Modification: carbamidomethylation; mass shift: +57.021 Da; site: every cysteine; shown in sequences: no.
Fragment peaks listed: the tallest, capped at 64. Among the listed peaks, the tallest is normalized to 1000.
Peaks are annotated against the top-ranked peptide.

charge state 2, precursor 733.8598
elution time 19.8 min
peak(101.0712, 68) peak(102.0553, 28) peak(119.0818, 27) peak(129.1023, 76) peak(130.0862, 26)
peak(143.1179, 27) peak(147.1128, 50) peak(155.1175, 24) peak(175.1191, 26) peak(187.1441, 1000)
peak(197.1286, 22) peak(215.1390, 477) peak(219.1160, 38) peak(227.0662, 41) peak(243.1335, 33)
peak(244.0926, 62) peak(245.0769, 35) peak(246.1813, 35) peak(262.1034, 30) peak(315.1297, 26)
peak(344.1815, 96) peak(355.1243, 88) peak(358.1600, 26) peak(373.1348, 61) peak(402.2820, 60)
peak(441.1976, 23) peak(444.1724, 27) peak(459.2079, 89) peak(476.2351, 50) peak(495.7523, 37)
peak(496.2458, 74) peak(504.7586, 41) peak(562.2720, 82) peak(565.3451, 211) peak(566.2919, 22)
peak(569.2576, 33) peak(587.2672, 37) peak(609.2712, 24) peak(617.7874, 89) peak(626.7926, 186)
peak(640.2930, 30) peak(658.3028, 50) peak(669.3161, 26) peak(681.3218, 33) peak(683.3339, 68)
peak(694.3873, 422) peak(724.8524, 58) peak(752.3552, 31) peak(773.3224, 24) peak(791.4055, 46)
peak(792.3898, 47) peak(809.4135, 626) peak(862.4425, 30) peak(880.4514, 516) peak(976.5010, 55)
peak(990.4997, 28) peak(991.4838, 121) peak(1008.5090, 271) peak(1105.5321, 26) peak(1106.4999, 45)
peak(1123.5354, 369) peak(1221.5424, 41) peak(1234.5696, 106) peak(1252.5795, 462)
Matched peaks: y(1) (147.1128) | y(2) (246.1813) | y(3) (402.2820) | y(4) (565.3451) | y(5) (694.3873) | y(6) (809.4135) | y(7) (880.4514) | y(8) (1008.5090) | y(8)++ (504.7586) | y(9) (1123.5354) | y(9)++ (562.2720) | y(10) (1252.5795) | y(10)++ (626.7926) | y(11)++ (683.3339) | b(2) (215.1390) | b(3) (344.1815) | b(4) (459.2079) | b(5) (587.2672) | b(6) (658.3028) | b(10) (1221.5424) | y(1)-H2O (129.1023) | y(1)-NH3 (130.0862) | y(6)-H2O (791.4055) | y(6)-NH3 (792.3898) | y(7)-H2O (862.4425) | y(8)-H2O (990.4997) | y(8)-NH3 (991.4838) | y(8)-H2O++ (495.7523) | y(8)-NH3++ (496.2458) | y(9)-H2O (1105.5321) | y(9)-NH3 (1106.4999) | y(10)-H2O (1234.5696) | y(10)-H2O++ (617.7874) | b(2)-H2O (197.1286) | b(4)-H2O (441.1976) | b(5)-H2O (569.2576) | b(6)-H2O (640.2930) | a(2) (187.1441) | parent-H2O++ (724.8524) | int ED-H2O (227.0662) | int LE (243.1335) | int DQ (244.0926) | int ED (245.0769) | int DQA (315.1297) | int EDQ-H2O (355.1243) | int LED (358.1600) | int EDQ (373.1348) | int EDQA (444.1724) | immonium Q (101.0712) | immonium E (102.0553)
Sequence: TLEDQAN[+0.9840]EYRVK, 0.99
Mods: deamidation on N7
Elemental formula: C62H99N17O24
Error: +0.1 ppm
Bond coverage: 11 of 11
Species: Homo sapiens
Measured neutral mass: 1465.705 Da
Residues whose order the peaks leave open: none

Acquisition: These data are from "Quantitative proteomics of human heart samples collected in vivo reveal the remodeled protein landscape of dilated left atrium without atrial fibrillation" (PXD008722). Taxonomy: Homo sapiens. Experimental condition: material: right atrium biopsy; clinical group: mitral valve regurgitation; fraction: 7. Enzymatic digestion was performed using trypsin. Note that the data were acquired on Q Exactive with HCD fragmentation.